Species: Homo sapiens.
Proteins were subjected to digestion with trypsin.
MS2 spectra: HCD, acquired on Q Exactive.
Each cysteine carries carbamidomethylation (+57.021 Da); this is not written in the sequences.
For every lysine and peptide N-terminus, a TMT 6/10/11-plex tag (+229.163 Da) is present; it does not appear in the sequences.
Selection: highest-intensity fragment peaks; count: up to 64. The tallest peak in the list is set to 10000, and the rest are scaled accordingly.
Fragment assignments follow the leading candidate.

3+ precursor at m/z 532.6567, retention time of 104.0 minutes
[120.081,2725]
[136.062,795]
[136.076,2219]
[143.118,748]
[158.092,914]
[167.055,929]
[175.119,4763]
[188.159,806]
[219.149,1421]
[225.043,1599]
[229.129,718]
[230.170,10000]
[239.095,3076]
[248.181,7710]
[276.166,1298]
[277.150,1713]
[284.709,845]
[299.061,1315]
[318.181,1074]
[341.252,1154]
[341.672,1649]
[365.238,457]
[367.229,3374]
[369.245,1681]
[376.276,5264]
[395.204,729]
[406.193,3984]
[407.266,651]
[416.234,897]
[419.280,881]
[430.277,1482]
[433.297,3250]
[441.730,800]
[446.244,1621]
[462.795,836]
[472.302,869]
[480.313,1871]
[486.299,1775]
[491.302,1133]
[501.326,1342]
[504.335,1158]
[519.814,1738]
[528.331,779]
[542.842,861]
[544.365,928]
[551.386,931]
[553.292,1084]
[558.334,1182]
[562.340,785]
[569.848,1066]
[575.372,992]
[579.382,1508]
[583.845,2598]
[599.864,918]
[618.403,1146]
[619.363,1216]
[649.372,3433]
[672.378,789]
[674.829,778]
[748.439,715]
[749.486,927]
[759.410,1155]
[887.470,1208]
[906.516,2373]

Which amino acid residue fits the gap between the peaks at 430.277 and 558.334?
A gap of 128.057 fits glutamine (Q), residue mass 128.059.

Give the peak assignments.
y1 +R (175.119), y4 +ALA (430.277), y5 +Q (558.334), y6 +N (672.378), y7 +S (759.410), y9 +GA (887.470), b6++ (419.280), b7++ +S (462.795), b8++ +N (519.814), b9++ +Q (583.845), b10++ +A (619.363), y1-NH3 (158.092), y2-NH3 (229.129), b3-NH3 (579.382), b5-NH3 (749.486), whole tag (230.170)

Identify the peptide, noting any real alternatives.
RPLLGASNQALAR
Estimated confidence: 0.99

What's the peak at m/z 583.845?
The peak at m/z 583.845 is the ion b9++, which here means the first 9 residues (RPLLGASNQ), charge 2+.

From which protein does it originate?
Eosinophil peroxidase (EPX, P11678), residues 157 to 169.